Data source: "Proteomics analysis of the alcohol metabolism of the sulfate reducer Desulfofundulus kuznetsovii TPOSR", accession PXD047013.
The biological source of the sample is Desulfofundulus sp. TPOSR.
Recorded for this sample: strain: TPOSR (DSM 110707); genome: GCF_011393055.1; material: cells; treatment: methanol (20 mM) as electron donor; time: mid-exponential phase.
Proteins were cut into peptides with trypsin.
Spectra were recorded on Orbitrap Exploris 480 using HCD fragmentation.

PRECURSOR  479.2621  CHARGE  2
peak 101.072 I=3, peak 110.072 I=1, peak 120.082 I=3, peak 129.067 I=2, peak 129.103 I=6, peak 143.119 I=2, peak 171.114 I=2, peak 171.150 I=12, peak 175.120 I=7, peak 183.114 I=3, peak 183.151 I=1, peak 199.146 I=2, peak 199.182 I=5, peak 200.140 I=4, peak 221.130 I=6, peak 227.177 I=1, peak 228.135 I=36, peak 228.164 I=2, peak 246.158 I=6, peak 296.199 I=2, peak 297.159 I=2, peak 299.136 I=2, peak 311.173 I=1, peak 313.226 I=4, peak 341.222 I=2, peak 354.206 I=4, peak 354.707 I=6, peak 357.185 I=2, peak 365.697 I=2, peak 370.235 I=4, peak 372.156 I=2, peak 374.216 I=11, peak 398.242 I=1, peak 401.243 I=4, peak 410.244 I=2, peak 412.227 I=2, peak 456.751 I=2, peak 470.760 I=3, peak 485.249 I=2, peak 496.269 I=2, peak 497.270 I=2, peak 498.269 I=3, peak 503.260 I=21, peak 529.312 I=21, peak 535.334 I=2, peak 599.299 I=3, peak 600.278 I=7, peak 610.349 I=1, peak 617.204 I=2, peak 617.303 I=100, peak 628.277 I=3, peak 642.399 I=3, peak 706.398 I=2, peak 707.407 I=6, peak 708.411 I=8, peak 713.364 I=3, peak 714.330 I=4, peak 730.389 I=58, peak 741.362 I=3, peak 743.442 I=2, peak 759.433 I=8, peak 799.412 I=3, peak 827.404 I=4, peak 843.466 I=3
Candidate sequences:
- GGLLNEQAR, 0.99
Modifications: none; Calculated monoisotopic mass: 956.5039 Da; Precursor mass error: +6.0 ppm; Intensity explained: 65%; Cleavages seen: 7 of 8; Observed mass: 956.510 Da; Cleavage: one end was not made by the enzyme; Order not shown by the fragments: none
Peak assignments:
- 175.12: y(1)
- 246.16: y(2)
- 374.22: y(3)
- 503.26: y(4)
- 617.30: y(5)
- 730.39: y(6)
- 365.70: y(6)^2
- 843.47: y(7)
- 228.14: b(3)
- 341.22: b(4)
- 485.25: y(4)-H2O
- 599.30: y(5)-H2O
- 600.28: y(5)-NH3
- 713.36: y(6)-NH3
- 200.14: a(3)
- 313.23: a(4)
- 143.12: int GL-CO
- 171.11: int GL
- 199.18: int LL-CO
- 227.18: int LL
- 372.16: int NEQ
- 398.24: int GLLN
- 101.07: imm(Q)